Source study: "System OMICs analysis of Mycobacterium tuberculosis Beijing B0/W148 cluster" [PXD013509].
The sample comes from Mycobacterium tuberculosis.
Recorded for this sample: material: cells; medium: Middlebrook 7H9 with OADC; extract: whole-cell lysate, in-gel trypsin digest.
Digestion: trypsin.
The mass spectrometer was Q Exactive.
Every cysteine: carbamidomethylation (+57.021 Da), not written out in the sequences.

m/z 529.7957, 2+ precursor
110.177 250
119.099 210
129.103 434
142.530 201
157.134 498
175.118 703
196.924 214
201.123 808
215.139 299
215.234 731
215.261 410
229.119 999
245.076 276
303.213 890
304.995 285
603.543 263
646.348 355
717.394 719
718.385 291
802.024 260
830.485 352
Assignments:
y1 +R	175.118
y2 +K	303.213
y5 +DID	646.348
y6 +A	717.394
y7 +I	830.485
b2 +VE	229.119
a2	201.123
First choice: VEIADIDKR
Reliability: firm
Modifications: none
Molecular formula: C45H79N13O16
Theoretical neutral mass: 1057.5768 Da
Error: +0.1 ppm
Explained intensity: 51%
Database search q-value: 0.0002
Protein: Polyribonucleotide nucleotidyltransferase (pnp, P9WI57)